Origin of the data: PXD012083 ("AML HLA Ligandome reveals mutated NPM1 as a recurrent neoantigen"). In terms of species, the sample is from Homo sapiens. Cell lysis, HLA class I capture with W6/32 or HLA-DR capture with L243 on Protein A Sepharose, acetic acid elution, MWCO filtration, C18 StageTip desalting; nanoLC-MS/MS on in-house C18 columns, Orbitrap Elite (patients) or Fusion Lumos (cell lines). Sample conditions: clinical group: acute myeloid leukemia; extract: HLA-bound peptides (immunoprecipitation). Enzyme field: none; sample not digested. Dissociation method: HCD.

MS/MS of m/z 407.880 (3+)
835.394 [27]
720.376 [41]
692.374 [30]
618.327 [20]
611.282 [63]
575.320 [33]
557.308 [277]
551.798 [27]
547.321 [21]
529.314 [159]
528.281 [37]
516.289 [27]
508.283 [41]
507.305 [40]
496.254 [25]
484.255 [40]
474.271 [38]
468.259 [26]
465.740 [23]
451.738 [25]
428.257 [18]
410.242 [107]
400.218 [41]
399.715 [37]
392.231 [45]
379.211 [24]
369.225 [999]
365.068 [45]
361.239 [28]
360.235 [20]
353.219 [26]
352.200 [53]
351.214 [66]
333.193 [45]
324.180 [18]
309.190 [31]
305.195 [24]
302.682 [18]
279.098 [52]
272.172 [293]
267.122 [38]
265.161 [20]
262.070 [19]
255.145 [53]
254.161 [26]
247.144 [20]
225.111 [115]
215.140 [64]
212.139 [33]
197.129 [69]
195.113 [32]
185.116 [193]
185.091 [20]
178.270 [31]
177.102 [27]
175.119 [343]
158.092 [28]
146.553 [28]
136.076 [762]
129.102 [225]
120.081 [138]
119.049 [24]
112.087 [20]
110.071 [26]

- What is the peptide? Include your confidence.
  EIKGFYDPPR (0.99)

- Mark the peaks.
  369.225 y3, 136.076 imm. Y, 175.119 y1, 272.172 y2, 557.308 b5-H2O, 185.116 y3^2+, 120.081 imm. F, 410.242 b4-H2O, 351.214 y3-H2O, 215.140 a2, 352.200 y3-NH3, 255.145 y2-NH3, 279.098 int YD, 333.193 int KGF, 720.376 b6-H2O, 484.255 y4, 575.320 b5, 195.113 int PP, 158.092 y1-NH3, 835.394 b7-H2O, 353.219 b3-H2O, 254.161 y2-H2O, 496.254 int KGFY, 547.321 a5, 112.087 imm. R-NH3